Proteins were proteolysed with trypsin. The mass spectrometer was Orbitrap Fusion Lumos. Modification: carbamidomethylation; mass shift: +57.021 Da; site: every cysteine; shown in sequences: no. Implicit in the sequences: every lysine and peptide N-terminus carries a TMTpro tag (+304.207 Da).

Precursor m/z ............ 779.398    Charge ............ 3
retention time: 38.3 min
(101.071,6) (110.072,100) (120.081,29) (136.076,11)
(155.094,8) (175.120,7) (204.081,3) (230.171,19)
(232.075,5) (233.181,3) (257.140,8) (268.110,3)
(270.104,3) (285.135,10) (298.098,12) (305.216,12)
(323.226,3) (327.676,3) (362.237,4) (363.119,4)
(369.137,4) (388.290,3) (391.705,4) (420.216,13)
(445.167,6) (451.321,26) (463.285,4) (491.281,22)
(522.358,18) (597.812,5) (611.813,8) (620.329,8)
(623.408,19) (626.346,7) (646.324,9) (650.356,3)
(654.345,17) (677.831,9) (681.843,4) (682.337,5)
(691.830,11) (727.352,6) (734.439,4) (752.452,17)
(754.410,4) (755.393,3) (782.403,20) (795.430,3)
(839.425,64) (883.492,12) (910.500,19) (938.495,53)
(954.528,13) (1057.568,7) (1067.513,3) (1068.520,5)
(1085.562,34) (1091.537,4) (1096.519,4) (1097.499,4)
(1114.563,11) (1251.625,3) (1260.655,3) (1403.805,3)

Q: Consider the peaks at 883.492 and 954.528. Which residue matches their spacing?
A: The spacing comes out at 71.036. That corresponds to alanine (A), residue mass 71.037.

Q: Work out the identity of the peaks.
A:
m/z 451.32: y1 +K
m/z 522.36: y2 +A
m/z 623.41: y3 +T
m/z 752.45: y4 +E
m/z 883.49: y5 +M
m/z 954.53: y6 +A
m/z 1114.56: y7 +C
m/z 1251.63: y8 +H
m/z 362.24: b1 +G
m/z 491.28: b2 +E
m/z 654.35: b3 +Y
m/z 782.40: b4 +Q
m/z 839.43: b5 +G
m/z 938.50: b6 +V
m/z 1085.56: b7 +F
m/z 611.81: b8++ +H
m/z 691.83: b9++ +C
m/z 727.35: b10++ +A
m/z 734.44: y4-H2O
m/z 463.29: a2
m/z 626.35: a3
m/z 754.41: a4
m/z 910.50: a6
m/z 1057.57: a7
m/z 204.08: int. CA-CO
m/z 232.08: int. CA
m/z 257.14: int. FH-CO
m/z 270.10: int. HC-CO
m/z 285.14: int. FH
m/z 298.10: int. HC
m/z 363.12: int. CAM
m/z 369.14: int. HCA
m/z 445.17: int. FHC
m/z 101.07: Imm-Q
m/z 110.07: Imm-H
m/z 120.08: Imm-F
m/z 136.08: Imm-Y
m/z 305.22: cleaved tag

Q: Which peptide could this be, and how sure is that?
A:
1. GEYQGVFHCAMETAK	secure, 99%

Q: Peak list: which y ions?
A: y1, y2, y3, y4, y5, y6, y7 and y8.

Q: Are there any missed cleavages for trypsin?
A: The peptide contains none.